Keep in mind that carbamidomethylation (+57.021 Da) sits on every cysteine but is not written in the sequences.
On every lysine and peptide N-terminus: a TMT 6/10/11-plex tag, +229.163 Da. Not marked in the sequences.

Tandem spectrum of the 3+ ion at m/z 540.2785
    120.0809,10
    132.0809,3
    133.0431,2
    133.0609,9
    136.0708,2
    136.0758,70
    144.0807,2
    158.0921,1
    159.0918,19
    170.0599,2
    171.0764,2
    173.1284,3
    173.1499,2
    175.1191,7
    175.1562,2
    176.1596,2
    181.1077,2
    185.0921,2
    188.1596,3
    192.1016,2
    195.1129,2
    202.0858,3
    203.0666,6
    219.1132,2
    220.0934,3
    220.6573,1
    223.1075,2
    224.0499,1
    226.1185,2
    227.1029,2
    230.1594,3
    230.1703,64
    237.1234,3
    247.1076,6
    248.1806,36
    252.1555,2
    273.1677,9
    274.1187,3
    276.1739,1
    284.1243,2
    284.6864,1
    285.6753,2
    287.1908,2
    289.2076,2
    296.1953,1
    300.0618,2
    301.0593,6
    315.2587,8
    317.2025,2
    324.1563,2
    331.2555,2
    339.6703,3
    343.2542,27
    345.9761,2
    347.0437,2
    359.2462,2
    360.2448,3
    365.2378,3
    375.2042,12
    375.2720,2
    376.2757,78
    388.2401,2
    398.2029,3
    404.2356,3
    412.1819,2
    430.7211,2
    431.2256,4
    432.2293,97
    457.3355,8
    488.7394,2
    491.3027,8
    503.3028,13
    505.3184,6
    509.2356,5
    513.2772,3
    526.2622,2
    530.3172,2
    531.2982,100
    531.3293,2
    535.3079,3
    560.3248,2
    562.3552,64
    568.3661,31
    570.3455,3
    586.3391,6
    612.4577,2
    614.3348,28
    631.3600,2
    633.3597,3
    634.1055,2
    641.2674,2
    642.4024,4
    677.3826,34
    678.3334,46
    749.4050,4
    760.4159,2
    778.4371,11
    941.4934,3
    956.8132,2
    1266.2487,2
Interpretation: SDVM[Oxidation]YTDWK [0.99]
Backbone bonds with an ion: 8 of 8
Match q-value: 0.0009
From protein: Alpha-1-acid glycoprotein 2 (ORM2, P19652)
Position in protein: 171-179
Taxon: Homo sapiens
Stretches of unproven order: none
Ions assigned:
m/z 136.08: Y immonium
m/z 159.09: W immonium
m/z 230.17: whole tag
m/z 273.17: y2-NH3^2+
m/z 289.21: a1
m/z 317.20: b1
m/z 359.25: y1-NH3
m/z 376.28: y1
m/z 404.24: a2
m/z 432.23: b2
m/z 503.30: a3
m/z 531.30: b3
m/z 562.36: y2
m/z 614.33: b4-CH4SO
m/z 677.38: y3
m/z 678.33: b4
m/z 760.42: y4-H2O
m/z 778.44: y4
m/z 941.49: y5

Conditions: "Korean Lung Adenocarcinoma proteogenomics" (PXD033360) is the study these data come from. The sample is from Homo sapiens. Sample details: material: lung tissue; clinical group: never-smoker lung adenocarcinoma without EGFR or ALK alteration; extract: tryptic peptides, high-pH reversed-phase fraction, global proteome; fraction: 12. The protease used was trypsin. Which instrument and fragmentation? Q Exactive and HCD.